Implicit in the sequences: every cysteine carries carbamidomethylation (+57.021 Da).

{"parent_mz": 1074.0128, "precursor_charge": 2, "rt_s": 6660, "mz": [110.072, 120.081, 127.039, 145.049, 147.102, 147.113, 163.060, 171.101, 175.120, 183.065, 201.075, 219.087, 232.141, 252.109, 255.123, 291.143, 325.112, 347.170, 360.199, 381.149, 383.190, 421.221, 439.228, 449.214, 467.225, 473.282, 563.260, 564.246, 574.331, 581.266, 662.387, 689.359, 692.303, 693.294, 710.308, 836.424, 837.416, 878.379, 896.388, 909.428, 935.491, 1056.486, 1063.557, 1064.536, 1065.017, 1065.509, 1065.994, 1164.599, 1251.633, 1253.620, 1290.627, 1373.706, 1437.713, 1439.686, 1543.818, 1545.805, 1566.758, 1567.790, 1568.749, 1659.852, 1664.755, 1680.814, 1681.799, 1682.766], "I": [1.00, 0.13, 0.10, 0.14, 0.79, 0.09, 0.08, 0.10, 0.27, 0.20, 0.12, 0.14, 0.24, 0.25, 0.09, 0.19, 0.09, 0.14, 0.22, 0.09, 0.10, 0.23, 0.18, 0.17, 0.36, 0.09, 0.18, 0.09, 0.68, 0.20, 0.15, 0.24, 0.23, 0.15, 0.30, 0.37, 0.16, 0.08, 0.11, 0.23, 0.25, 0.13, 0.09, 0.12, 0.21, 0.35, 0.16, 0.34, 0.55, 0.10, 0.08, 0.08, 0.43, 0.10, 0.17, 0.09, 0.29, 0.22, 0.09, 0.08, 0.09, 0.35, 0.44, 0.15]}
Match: ESLHNEWSTQVFDTIQGR (confident)
Theoretical neutral mass: 2146.0079 Da
Share of listed intensity explained: 64%
Bond coverage: 15 of 17
Source protein: Flagellar associated protein (CHLRE_03g145387v5, A0A2K3DV98)
Measured neutral mass: 2146.011 Da
Residues whose order the peaks leave open: E1-L3
Peak assignments:
immonium H 110.072
y5 574.331
y11 1251.633
y12 1437.713
y7 836.424
b4 467.225
p-NH3(2+) 1065.509
y14 1680.814
y10 1164.599
b6 710.308
y13 1566.758
y1 175.120
int. HN 252.109
y8 935.491
y6 689.359
y2 232.141
y15(2+) 909.428
b6-H2O 692.303
y3 360.199
p-H2O(2+) 1065.017
b5 581.266
a4 439.228
b5-H2O 563.260
b4-H2O 449.214
b6-NH3 693.294
immonium F 120.081
b7 896.388
b5-NH3 564.246
y4 473.282
y9 1063.557
int. HNE 381.149
b7-H2O 878.379

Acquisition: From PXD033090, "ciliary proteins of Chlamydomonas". The origin of the sample is Chlamydomonas reinhardtii. Conditions of this sample: strain: 21gr (CC-1690, mt+); genotype: wild type; material: cilia. Peptides were produced with trypsin as the protease. The mass spectrometer used was Q Exactive HF, with HCD as the fragmentation method.